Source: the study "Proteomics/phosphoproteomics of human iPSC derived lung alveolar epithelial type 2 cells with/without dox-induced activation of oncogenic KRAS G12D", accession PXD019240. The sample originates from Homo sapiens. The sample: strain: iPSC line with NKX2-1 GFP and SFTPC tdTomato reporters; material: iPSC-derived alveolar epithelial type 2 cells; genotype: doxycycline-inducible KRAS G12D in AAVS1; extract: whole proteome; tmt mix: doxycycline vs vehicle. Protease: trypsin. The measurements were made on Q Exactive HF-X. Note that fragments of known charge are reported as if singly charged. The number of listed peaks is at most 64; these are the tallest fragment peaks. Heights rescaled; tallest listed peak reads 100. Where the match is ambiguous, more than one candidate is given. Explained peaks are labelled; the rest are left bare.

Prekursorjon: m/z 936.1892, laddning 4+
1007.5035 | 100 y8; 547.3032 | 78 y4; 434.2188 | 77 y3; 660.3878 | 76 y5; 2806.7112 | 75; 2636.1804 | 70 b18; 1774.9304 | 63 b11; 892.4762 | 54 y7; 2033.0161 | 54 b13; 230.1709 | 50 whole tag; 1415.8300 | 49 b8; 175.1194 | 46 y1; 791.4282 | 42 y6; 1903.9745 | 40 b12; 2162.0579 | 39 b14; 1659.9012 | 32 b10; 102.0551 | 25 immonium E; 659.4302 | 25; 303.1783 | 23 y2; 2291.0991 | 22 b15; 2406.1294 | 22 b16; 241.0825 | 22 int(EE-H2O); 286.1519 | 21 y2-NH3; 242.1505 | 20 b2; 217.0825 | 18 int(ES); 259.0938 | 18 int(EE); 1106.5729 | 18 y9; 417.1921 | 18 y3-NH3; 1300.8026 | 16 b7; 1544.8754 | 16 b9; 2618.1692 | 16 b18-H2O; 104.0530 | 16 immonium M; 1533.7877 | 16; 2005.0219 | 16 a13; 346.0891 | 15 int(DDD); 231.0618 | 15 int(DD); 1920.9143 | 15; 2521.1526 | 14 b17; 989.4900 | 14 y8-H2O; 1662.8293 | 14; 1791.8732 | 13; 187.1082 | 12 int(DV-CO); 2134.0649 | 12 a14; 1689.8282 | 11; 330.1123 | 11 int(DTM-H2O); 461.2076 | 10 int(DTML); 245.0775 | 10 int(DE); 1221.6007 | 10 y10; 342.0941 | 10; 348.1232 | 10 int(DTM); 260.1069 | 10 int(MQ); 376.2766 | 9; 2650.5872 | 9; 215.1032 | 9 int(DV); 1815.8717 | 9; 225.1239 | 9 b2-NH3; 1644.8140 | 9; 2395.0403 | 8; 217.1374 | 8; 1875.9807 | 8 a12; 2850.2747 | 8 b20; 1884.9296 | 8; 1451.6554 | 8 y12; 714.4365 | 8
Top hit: LQESK[TMT6plex]QK[TMT6plex]DEDDEEEEDDDVDTMLIMQR
Estimated confidence: confident
PTMs: a TMT 6/10/11-plex tag on K5 and a TMT 6/10/11-plex tag on K7; Calculated monoisotopic mass: 3740.7286 Da; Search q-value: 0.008; Protein's organism: Homo sapiens; Measured neutral mass: 3740.728 Da; Stretches of unproven order: L1-Q2, E3-K7